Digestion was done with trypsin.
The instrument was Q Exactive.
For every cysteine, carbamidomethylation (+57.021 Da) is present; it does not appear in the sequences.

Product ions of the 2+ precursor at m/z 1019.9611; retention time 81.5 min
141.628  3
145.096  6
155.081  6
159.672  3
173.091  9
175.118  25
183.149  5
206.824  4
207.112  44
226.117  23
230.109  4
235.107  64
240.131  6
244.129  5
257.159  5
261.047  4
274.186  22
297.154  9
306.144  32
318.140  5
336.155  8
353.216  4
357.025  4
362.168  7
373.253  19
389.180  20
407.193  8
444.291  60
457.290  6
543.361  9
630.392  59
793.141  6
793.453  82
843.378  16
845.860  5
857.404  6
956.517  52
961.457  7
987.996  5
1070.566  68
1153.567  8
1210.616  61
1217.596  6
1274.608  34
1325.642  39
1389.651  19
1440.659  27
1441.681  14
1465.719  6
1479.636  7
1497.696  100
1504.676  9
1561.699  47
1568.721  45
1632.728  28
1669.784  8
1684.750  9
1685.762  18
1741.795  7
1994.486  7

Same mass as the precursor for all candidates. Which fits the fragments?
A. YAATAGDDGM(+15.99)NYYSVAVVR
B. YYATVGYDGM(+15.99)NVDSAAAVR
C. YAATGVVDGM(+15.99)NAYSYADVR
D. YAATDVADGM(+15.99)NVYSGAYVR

Answer A: YAATAGDDGM(+15.99)NYYSVAVVR. Matched b and y ions by option: 18 for A, 2 for B, 6 for C and 6 for D.

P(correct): 99%
Explained peaks:
y1	175.118
y2	274.186
y3	373.253
y4	444.291
y5	543.361
y6	630.392
y7	793.453
y8	956.517
y9	1070.566
y10	1217.596
y11	1274.608
y12	1389.651
y13	1504.676
y14	1561.699
y15	1632.728
b2	235.107
b3	306.144
b4	407.193
y2-NH3	257.159
y11-CH4SO	1210.616
y12-CH4SO	1325.642
y14-CH4SO	1497.696
y15-CH4SO	1568.721
y16-CH4SO	1669.784
b4-H2O	389.180
a2	207.112
int. AT-CO	145.096
int. AT-H2O	155.081
int. AT	173.091
int. AAT-H2O	226.117
int. AAT	244.129